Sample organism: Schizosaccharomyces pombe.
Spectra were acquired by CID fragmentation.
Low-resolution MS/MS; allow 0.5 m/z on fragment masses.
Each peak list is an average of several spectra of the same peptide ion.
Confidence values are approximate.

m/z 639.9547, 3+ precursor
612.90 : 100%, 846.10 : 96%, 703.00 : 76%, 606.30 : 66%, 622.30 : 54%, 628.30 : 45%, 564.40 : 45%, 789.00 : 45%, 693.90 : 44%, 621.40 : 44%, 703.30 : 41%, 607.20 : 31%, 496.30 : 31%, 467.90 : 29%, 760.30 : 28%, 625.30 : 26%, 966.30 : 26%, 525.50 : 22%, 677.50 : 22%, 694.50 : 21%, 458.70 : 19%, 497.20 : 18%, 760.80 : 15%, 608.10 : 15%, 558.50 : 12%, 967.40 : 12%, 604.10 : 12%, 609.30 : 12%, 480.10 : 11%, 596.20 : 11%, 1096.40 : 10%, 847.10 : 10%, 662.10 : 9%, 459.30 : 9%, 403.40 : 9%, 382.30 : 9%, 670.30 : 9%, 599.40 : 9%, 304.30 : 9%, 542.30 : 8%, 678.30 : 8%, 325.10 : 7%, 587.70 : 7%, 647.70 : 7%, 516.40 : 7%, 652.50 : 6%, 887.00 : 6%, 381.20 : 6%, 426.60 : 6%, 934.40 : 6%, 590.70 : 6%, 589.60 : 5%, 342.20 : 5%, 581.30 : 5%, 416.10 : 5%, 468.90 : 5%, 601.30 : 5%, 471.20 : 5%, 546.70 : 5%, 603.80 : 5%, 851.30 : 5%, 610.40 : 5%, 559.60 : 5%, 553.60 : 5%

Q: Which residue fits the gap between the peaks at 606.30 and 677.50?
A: Gap: 71.20 | Match: alanine (A) | Residue mass: 71.04

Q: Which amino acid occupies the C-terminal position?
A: It is lysine (K).

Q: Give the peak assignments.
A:
b3-17: 325.10
b3: 342.20
b4-18: 381.20
y8^2: 403.40
y9-18^2: 458.70
y9^2: 467.90
b5-18: 496.30
y10-18^2: 516.40
y10^2: 525.50
y16^3: 564.40
y6: 606.30
y6 M+1: 607.20
b11^2: 621.40
b6-18: 625.30
y7: 677.50
y13^2: 703.00
y14^2: 760.30
y15^2: 789.00
y16^2: 846.10
y9: 934.40
b9-18: 966.30
b9-18 M+1: 967.40

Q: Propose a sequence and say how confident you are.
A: QVNGDEPEDEKAPSM[Oxidation]GAK (near certain, 99%)

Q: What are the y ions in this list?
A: y6, y7, y8, y9, y10, y13, y14, y15 and y16.